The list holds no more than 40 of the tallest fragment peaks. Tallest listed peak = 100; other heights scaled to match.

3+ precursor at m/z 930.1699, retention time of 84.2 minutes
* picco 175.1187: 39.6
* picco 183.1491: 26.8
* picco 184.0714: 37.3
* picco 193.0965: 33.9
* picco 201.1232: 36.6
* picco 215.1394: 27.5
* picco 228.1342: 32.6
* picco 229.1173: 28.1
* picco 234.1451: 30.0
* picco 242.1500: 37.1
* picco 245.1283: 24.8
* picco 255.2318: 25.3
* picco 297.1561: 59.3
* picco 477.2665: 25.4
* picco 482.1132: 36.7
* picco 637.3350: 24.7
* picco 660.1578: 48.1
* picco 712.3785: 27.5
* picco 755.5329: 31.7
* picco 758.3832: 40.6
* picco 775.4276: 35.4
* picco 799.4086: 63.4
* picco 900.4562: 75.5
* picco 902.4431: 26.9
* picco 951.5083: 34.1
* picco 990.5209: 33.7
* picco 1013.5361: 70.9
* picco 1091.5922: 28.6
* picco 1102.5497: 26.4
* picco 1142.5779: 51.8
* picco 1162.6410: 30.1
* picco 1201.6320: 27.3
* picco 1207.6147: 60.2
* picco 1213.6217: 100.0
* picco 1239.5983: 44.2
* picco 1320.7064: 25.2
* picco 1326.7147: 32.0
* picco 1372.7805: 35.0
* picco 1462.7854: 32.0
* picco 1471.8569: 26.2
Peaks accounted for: 175.12 = y1, 712.38 = y5, 799.41 = y6, 900.46 = y7, 1013.54 = y8, 1142.58 = y9, 1213.62 = y10, 1326.71 = y11, 1162.64 = b11, 1462.79 = b14, 297.16 = b6-H2O++
What it could be: {"VSSSIHLIDPLTAQIAELTSQVYFR": 0.90}
Modified residues: none
Formula: C126H202N32O39
Calculated mass: 2787.4807 Da
Bonds covered: 9 of 24
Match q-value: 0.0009
Source protein: 60S ribosomal export protein NMD3 (Nmd3, Q9UB80)
Organism: Drosophila melanogaster
Measured neutral mass: 2787.488 Da

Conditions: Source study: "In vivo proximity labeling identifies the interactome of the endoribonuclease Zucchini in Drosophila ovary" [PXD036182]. The sample is from Drosophila melanogaster. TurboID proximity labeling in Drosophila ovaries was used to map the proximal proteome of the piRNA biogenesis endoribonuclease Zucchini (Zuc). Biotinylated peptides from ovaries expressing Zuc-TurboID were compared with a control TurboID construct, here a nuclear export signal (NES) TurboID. Sample details: material: ovary; genotype: transgenic Zucchini-TurboID; treatment: bait: Zucchini-TurboID; extract: streptavidin-enriched biotinylated peptides. The protein sample was treated with trypsin for digestion. Instrument: Orbitrap Eclipse; fragmentation: HCD.